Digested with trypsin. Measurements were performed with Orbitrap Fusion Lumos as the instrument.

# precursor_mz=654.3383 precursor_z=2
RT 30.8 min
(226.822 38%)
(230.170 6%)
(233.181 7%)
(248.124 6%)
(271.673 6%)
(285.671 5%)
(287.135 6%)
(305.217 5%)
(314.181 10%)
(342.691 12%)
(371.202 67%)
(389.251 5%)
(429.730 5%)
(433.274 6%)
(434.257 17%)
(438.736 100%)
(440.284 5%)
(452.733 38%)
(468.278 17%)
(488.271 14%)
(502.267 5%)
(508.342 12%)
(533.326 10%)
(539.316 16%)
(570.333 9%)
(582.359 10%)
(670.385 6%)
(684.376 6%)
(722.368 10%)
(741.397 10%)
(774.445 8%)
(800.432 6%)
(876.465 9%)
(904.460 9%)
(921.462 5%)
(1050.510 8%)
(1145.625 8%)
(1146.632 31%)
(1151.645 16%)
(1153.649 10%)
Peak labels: 248.124 y2; 433.274 b2; 570.333 b3; 684.376 b5; 342.691 b5²⁺; 741.397 b6; 371.202 b6²⁺; 904.460 b7; 452.733 b7²⁺; 502.267 b8²⁺; 287.135 y3-H2O; 876.465 a7; 305.217 intact tag
Matches:
1. (tmtpro)-AGHGGGYVGTQ (firm)
Chemical formula: C50[13C]7H87N15[15N]2O18 | Error: +2.3 ppm | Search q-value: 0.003 | Species: Bdellovibrio bacteriovorus | Peptide ends: one end was not made by the enzyme | Residues the ladder does not order: A1-G2, T10-Q11